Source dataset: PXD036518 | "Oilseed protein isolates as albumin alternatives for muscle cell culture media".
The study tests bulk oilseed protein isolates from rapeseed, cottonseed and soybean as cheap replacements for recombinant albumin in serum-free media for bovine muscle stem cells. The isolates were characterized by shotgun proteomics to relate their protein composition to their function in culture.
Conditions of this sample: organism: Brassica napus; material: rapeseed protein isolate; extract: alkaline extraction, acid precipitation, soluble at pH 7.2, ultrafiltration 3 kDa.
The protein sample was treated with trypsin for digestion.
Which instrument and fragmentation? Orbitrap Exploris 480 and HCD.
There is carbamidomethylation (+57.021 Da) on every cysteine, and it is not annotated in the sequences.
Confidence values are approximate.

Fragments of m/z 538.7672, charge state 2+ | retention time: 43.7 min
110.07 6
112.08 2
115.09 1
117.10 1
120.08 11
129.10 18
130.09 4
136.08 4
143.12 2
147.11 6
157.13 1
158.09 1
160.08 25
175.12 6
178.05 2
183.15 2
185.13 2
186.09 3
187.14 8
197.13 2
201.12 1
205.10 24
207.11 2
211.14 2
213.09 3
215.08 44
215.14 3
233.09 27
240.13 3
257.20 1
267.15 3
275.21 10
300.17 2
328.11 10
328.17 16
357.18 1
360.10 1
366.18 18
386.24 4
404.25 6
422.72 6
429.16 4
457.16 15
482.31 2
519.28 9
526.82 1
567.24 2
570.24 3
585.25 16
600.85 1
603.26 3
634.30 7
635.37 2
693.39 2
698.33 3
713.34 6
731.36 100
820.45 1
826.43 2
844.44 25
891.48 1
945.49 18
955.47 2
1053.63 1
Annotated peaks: 129.10 is y1-H2O; 130.09 is y1-NH3; 147.11 is y1; 183.15 is LP-CO internal; 187.14 is TL-CO internal; 197.13 is TL-H2O internal; 205.10 is a2; 211.14 is LP internal; 213.09 is PD internal; 215.08 is b2-H2O; 215.14 is TL internal; 233.09 is b2; 257.20 is y2-H2O; 275.21 is y2; 328.11 is PDD internal; 328.17 is b3-H2O; 357.18 is y6-H2O++; 360.10 is DDE internal; 366.18 is y6++; 386.24 is y3-H2O; 404.25 is y3; 422.72 is y7++; 457.16 is PDDE internal; 519.28 is y4; 585.25 is PDDEK internal; 634.30 is y5; 713.34 is y6-H2O; 731.36 is y6; 826.43 is y7-H2O; 844.44 is y7; 945.49 is y8
Potential peptides:
1. MTLPDDEKK: secure, 99%
Mods: none | Chemical formula: C45H77N11O17S | Monoisotopic mass: 1075.5220 Da | Error: -2.0 ppm | Share of listed intensity explained: 79% | Backbone bonds with an ion: 8 of 8 | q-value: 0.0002 | Cleavage: one end was not made by the enzyme | Order not fixed by the main ion series: none